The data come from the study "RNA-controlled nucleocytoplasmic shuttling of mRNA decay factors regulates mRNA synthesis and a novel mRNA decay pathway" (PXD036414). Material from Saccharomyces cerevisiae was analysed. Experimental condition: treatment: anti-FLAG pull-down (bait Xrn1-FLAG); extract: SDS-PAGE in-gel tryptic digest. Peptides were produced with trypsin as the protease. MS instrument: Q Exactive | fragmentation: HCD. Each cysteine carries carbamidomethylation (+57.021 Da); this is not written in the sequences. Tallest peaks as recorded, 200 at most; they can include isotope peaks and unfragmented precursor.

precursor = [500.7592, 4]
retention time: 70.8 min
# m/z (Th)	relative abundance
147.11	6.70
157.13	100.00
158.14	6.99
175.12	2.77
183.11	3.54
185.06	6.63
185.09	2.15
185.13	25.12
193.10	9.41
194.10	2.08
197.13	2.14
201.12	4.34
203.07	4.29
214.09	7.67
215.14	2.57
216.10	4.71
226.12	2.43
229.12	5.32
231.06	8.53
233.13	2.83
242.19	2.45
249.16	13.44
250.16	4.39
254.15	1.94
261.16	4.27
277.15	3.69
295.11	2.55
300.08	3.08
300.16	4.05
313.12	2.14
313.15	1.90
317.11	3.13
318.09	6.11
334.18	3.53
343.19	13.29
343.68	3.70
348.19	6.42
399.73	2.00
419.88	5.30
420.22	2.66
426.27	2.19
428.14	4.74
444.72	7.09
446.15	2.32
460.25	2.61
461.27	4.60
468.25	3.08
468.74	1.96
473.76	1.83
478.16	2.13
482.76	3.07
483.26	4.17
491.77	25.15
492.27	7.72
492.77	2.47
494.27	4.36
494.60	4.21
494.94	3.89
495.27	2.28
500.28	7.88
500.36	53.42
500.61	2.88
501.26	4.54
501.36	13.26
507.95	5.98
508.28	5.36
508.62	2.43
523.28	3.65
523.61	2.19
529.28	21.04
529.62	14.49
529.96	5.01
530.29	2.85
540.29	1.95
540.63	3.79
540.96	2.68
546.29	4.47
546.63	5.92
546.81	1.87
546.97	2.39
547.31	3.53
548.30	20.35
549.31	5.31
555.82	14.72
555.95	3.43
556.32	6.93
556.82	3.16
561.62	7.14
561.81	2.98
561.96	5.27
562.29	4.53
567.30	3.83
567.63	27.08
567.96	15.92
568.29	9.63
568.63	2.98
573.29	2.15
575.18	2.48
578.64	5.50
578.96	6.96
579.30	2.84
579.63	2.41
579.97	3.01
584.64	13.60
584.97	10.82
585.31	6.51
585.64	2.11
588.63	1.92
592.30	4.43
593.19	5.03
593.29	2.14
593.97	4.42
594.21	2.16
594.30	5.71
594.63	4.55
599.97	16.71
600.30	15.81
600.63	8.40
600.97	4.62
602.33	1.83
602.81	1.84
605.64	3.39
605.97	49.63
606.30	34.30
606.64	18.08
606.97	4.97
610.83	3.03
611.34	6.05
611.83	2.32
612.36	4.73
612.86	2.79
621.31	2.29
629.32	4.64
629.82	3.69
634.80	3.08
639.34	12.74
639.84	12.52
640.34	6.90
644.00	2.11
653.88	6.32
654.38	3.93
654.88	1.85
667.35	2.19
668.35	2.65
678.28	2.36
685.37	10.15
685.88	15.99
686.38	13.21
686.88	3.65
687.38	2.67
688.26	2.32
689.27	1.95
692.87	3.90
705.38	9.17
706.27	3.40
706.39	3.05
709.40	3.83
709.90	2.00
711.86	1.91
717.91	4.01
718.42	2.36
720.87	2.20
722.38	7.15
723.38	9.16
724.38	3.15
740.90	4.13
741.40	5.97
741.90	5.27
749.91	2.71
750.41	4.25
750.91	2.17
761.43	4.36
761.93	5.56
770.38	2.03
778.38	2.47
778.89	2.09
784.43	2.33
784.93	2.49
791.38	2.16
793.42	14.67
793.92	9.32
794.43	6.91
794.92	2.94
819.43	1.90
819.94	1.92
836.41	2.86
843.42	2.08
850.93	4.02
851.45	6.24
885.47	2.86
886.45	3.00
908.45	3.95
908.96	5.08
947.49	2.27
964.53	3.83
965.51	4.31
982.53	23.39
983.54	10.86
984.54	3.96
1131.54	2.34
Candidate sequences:
  ALDN(+0.98)SQM(+15.99)IKPSLHSLSNK	probable, 95%
Mods: deamidation on N4 and oxidation on M7
Bond coverage: 16 of 17
Source protein: RNA polymerase-associated protein RTF1 (RTF1, P53064)
Stretches of unproven order: A1-L2
Peaks accounted for:
- y1, 147.11
- y2, 261.16
- y3, 348.19
- y4, 461.27
- y5, 548.30
- y6, 685.37
- y6++, 343.19
- y7++, 399.73
- y8, 885.47
- y9, 982.53
- y9++, 491.77
- y10++, 555.82
- y11++, 612.36
- y12++, 685.88
- y13++, 749.91
- y14++, 793.42
- y14+++, 529.28
- y15++, 850.93
- y15+++, 567.63
- y16++, 908.45
- y16+++, 605.97
- b2, 185.13
- b3, 300.16
- b14++, 770.38
- y6-H2O, 667.35
- y6-H2O++, 334.18
- y9-H2O, 964.53
- y9-NH3, 965.51
- y9-H2O++, 482.76
- y9-NH3++, 483.26
- y10-H2O++, 546.81
- y10-NH3++, 547.31
- y12-CH4SO++, 653.88
- y13-CH4SO++, 717.91
- y13-H2O++, 740.90
- y13-NH3++, 741.40
- y14-CH4SO++, 761.43
- a2, 157.13
- int(SL-H2O), 183.11
- int(N(+0.98)S-H2O), 185.06
- int(PS), 185.09
- int(SL), 201.12
- int(N(+0.98)S), 203.07
- int(SQ), 216.10
- int(LD), 229.12
- int(DN(+0.98)), 231.06
- int(IK), 242.19
- int(DN(+0.98)S-H2O), 300.08
- int(DN(+0.98)S), 318.09
- int(IKPS), 426.27
- int(DN(+0.98)SQ), 446.15
- int(N(+0.98)SQM(+15.99)), 478.16
- a2 isotope, 158.14
- y6++ isotope, 343.68
- y9++ isotope, 492.27
- y9++ 2nd isotope, 492.77
- y14+++ isotope, 529.62
- y14+++ 2nd isotope, 529.96
- y14+++ 3rd isotope, 530.29
- y5 isotope, 549.31
- y10++ isotope, 556.32
- y10++ 2nd isotope, 556.82
- y15+++ isotope, 567.96
- y15+++ 2nd isotope, 568.29
- y15+++ 3rd isotope, 568.63
- y16+++ isotope, 606.30
- y16+++ 2nd isotope, 606.64
- y16+++ 3rd isotope, 606.97
- y11++ isotope, 612.86
- y12-CH4SO++ isotope, 654.38
- y12-CH4SO++ 2nd isotope, 654.88
- y12++ isotope, 686.38
- y12++ 2nd isotope, 686.88
- y13-CH4SO++ isotope, 718.42
- y13-NH3++ isotope, 741.90
- y13++ isotope, 750.41
- y13++ 2nd isotope, 750.91
- y14-CH4SO++ isotope, 761.93
- y14++ isotope, 793.92
- y14++ 2nd isotope, 794.43
- y14++ 3rd isotope, 794.92
- y16++ isotope, 908.96
- y9 isotope, 983.54
- y9 2nd isotope, 984.54